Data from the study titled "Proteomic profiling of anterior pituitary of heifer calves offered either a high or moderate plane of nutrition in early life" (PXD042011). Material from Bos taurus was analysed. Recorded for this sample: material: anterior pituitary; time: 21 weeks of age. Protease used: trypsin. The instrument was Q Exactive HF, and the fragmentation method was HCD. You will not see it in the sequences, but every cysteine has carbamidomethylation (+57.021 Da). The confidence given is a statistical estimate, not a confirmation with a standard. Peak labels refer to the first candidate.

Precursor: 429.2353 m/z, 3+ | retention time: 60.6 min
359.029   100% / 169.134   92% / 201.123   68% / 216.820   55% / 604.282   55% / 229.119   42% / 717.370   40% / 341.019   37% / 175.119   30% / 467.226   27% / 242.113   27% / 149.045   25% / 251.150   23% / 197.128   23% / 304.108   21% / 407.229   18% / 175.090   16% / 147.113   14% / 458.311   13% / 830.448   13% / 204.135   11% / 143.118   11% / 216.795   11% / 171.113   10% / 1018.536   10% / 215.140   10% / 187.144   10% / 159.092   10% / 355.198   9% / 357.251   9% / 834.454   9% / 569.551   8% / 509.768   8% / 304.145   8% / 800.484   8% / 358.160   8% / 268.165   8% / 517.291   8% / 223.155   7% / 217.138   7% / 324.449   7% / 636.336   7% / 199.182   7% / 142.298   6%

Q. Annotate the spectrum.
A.
mz,ion
169.134,a2
604.282,y4
717.370,y5
175.119,y1
467.226,y3
197.128,b2
830.448,y6
1018.536,y8
355.198,b4
509.768,y8²⁺
268.165,b3

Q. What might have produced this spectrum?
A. PVASTLLHYER - 99%

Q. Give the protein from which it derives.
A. Papilin (PAPLN, A0AAA9RVQ1), residues 267 to 277.

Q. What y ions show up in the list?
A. y1, y3, y4, y5, y6 and y8.